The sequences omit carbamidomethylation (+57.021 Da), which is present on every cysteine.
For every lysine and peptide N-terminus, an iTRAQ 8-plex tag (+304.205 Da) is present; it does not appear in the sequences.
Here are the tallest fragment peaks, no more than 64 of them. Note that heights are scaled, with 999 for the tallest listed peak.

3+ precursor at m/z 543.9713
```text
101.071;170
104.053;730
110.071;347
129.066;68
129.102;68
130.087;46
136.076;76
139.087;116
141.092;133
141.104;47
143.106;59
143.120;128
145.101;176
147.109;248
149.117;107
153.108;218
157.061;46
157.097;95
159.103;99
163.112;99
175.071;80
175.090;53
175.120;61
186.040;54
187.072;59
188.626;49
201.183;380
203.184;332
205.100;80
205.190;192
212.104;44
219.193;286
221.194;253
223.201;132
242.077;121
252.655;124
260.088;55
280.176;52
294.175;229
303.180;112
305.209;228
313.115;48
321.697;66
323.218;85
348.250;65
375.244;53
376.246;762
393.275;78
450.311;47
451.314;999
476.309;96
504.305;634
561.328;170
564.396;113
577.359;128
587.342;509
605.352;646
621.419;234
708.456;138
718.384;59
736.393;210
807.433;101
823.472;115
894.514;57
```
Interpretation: AQTMAN(deam)SGIK
Certainty: very strong
Could also be: n/a
Chemical formula: C55[13C]14H120N18[15N]2O22S; Calculated mass: 1628.9017 Da; Error: -5.9 ppm; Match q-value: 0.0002; Order taken from the database: none
Assignments: 451.31 [y1], 376.25 [b1], 104.05 [immonium M], 605.35 [b3], 504.31 [b2], 587.34 [b3-H2O], 621.42 [y3], 305.21 [whole tag], 736.39 [b4], 101.07 [immonium Q], 708.46 [y4], 577.36 [a3], 242.08 [int N(deam)SG-H2O], 823.47 [y5], 564.40 [y2], 807.43 [b5], 476.31 [a2], 348.25 [a1], 718.38 [b4-H2O], 894.51 [y6], 260.09 [int N(deam)SG]

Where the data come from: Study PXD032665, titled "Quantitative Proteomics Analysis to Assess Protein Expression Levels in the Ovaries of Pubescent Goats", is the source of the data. This one is from Capra hircus. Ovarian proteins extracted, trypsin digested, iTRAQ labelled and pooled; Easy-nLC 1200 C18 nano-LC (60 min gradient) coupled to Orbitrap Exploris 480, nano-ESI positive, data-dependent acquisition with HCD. Conditions of this sample: strain: Anhui white goat; material: ovary; itraq mix: prepubertal and pubertal ovaries. The proteins underwent trypsin digestion.